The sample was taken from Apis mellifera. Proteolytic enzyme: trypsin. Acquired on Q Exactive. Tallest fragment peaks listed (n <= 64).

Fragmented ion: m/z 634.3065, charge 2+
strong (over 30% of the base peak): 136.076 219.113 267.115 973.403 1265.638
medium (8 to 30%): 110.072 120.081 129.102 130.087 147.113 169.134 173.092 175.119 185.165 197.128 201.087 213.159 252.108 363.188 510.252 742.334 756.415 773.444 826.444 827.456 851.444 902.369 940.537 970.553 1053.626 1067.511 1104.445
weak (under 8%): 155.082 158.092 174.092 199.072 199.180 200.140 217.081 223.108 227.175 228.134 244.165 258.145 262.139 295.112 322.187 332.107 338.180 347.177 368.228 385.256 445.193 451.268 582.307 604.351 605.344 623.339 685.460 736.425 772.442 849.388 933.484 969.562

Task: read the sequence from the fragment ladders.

The precursor at m/z 634.3065, charge 2+, has a neutral mass of 1266.598 Da.

The y-ion series, read from the C-terminus, with a start of 19.018 (water plus a proton):
y1 147.113: +128.095 = K
y2 262.139: +115.026 = D
y3 363.188: +101.049 = T
y4 510.252: +147.064 = F
y5 623.339: +113.087 = L/I
y6 736.425: +113.086 = L/I
y7 851.444: +115.019 = D
y9 1067.511: +216.067 = maybe D + T, or E + S; order not shown
Interval from the last y ion to the full peptide (MH+): 200.09 = maybe A + E; order not shown

Combined: [200.09 Da][216.067 Da]DLLFTDK. These steps give only the mass of each gap. L stands for leucine or isoleucine, which have the same mass.

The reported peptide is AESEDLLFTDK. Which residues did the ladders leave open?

- AE: calculated 200.080, observed 200.09
- SE: calculated 216.075, observed 216.067
Total: 1266.598 Da calculated, 1266.598 Da from the precursor.

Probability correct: 0.99
What each peak is: imm(F) 120.081, y1-H2O 129.102, y1-NH3 130.087, y1 147.113, a2 173.092, b2 201.087, y2 262.139, y3 363.188, y4 510.252, y5 623.339, y6 736.425, y7 851.444, y9 1067.511